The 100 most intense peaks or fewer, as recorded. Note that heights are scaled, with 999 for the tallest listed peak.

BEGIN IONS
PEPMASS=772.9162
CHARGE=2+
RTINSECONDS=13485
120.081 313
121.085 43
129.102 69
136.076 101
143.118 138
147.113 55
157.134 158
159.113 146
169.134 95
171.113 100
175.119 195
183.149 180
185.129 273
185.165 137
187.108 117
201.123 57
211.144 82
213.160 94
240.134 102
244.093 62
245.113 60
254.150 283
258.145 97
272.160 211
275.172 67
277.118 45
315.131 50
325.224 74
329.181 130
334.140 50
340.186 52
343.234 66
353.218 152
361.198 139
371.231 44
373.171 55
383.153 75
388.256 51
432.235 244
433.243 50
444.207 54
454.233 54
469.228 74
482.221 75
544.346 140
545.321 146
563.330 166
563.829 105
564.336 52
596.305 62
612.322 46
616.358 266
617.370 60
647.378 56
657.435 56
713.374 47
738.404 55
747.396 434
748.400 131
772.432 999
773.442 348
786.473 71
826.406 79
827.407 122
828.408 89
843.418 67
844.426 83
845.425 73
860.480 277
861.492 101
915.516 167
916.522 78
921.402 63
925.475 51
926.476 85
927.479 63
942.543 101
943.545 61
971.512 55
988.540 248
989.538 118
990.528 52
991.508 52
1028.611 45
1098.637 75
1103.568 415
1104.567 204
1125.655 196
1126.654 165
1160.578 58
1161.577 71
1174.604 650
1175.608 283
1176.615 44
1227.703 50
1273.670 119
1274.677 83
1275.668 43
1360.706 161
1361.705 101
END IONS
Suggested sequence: IASVADQLMALAWR, 0.99
Modified residues: none
Chemical formula: C69H113N19O19S
Theoretical neutral mass: 1543.8181 Da
Matched intensity: 51%
Cleavages seen: 12 of 13
Neutral mass: 1543.818 Da
Residues whose order the peaks leave open: I1-A2
Ion assignments:
- y1, 175.12
- y2, 361.20
- y3, 432.24
- y4, 545.32
- y5, 616.36
- y6, 747.40
- y7, 860.48
- y8, 988.54
- y9, 1103.57
- y10, 1174.60
- y11, 1273.67
- y12, 1360.71
- b2, 185.13
- b3, 272.16
- b4, 371.23
- y8-NH3, 971.51
- b3-H2O, 254.15
- b4-H2O, 353.22
- a2, 157.13
- a4, 343.23
- internal-VA-CO, 143.12
- internal-SV-CO, 159.11
- internal-VA, 171.11
- internal-SV, 187.11
- internal-ASV-H2O, 240.13
- internal-DQ, 244.09
- internal-ASV, 258.15
- internal-ADQ, 315.13
- internal-ASVA, 329.18
- internal-SVAD, 373.17
- y3 isotope, 433.24
- y6 isotope, 748.40
- y8 isotope, 989.54
- y9 isotope, 1104.57
- y10 isotope, 1175.61
- y10 2nd isotope, 1176.62
- y11 isotope, 1274.68
- y12 isotope, 1361.71
Likely also present: LVTYGIVAGDVTPIEEIGVIGAK, charge 3, m/z 772.10; its peaks: y1 147.11, b2 213.16, y3 275.17, y4 388.26, y6 544.35, b6 647.38, y8 786.47, y9 915.52, y11 1125.66

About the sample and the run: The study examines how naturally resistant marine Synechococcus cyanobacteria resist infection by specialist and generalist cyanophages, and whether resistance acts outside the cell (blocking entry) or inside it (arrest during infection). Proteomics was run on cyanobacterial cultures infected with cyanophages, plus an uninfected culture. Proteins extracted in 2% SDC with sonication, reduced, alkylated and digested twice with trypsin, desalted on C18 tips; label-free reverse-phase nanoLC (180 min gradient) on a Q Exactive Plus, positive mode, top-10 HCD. Sample details: organism: Synechococcus; treatment: cyanophage infection. The sample was digested using trypsin. The method of fragmentation was HCD.